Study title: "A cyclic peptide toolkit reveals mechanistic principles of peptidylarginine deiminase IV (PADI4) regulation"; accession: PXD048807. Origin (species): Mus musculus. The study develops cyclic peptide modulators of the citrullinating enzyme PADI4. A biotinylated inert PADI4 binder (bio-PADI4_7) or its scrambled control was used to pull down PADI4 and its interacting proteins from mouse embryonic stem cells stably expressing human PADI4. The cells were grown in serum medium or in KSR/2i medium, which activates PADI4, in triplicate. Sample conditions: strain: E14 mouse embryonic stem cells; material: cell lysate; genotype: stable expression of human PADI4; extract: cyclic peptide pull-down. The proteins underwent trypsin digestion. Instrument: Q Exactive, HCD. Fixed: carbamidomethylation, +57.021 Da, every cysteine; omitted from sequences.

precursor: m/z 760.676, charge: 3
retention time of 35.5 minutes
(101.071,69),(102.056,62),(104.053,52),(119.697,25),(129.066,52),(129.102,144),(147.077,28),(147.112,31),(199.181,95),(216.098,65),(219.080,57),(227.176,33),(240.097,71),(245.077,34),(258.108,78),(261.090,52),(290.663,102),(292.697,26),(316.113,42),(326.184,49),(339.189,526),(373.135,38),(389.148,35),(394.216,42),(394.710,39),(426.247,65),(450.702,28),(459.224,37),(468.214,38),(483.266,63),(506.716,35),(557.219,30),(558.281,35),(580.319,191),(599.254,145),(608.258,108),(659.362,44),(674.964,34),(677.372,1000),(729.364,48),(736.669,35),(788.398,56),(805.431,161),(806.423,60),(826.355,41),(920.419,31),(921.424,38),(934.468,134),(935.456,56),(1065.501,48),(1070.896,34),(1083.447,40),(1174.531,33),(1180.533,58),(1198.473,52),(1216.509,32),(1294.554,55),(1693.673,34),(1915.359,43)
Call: QSKPEDSAGAEDMEQPPGPGPR
Certainty: 90%
Modifications: none; Formula: C93H146N28O37S; Monoisotopic mass: 2279.0124 Da; Explained intensity: 76%; Bond coverage: 10 of 21; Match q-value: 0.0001; Source protein: Gem-associated protein 5 (Gemin5, B7ZN04); Protein positions: 1313-1334; Protein's organism: Mus musculus; Order not fixed by the main ion series: Q1-S2, K3-G9, A10-E11, P19-R22
Ions assigned: 101.071 (a1), 102.056 (immonium E), 104.053 (immonium M), 129.066 (int AG), 216.098 (b2), 240.097 (int EQ-H2O), 245.077 (int ED), 258.108 (int EQ), 261.090 (int ME), 290.663 (y6++), 316.113 (int AED), 326.184 (b3-H2O), 339.189 (y7++), 373.135 (int GAED), 389.148 (int MEQ), 394.710 (y8-NH3++), 426.247 (y4), 450.702 (b9++), 459.224 (y9-NH3++), 483.266 (y5), 557.219 (int PEDSAG), 580.319 (y6), 599.254 (b12-H2O++), 608.258 (b12++), 677.372 (y7), 788.398 (y8-NH3), 805.431 (y8), 826.355 (b8-NH3), 934.468 (y9), 1065.501 (y10), 1083.447 (b11-NH3), 1180.533 (y11), 1198.473 (b12-NH3)